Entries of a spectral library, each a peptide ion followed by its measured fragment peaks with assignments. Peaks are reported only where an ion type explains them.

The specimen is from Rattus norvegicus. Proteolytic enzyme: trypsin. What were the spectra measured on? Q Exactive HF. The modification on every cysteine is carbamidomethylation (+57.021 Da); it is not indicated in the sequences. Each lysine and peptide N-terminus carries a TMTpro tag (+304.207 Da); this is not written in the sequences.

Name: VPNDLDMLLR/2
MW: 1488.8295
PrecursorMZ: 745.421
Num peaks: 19
158.093 3 y1-NH3
175.119 22 y1
271.177 5 y2-NH3
305.215 22 whole tag
327.130 7 int PND
376.288 29 a1
401.288 3 y3
404.283 62 b1
440.214 3 int PNDL
532.328 57 y4
555.241 14 int PNDLD
647.355 5 y5
686.282 5 int PNDLDM
760.439 48 y6
958.518 9 b6
959.521 11 b6 13C
1069.537 9 y9-NH3
1086.562 100 y9
1202.641 4 b8
Est. probability: 99%

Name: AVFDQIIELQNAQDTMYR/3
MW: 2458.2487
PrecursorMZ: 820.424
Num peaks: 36
120.081 11 immonium F
136.076 3 immonium Y
175.119 8 y1
215.139 4 int IE-CO
243.134 7 int IE
244.093 7 int DQ
263.103 9 int FD
338.182 4 y2
376.251 10 b1
391.161 4 int FDQ
469.223 4 y3
475.320 31 b2
570.270 16 y4
622.388 24 b3
685.297 8 y5
737.415 34 b4
796.330 3 y6-NH3
813.356 12 y6
837.479 6 a5
865.473 100 b5
884.392 16 y7
950.564 5 a6
978.558 43 b6
981.410 5 y8-NH3
998.436 31 y8
1091.643 10 b7
1108.483 4 y9-H2O
1109.470 13 y9-NH3
1126.495 24 y9
1220.684 8 b8
1222.555 3 y10-NH3
1239.579 18 y10
1351.599 6 y11-NH3
1368.621 22 y11
1464.681 3 y12-NH3
1481.705 12 y12
Est. probability: 99%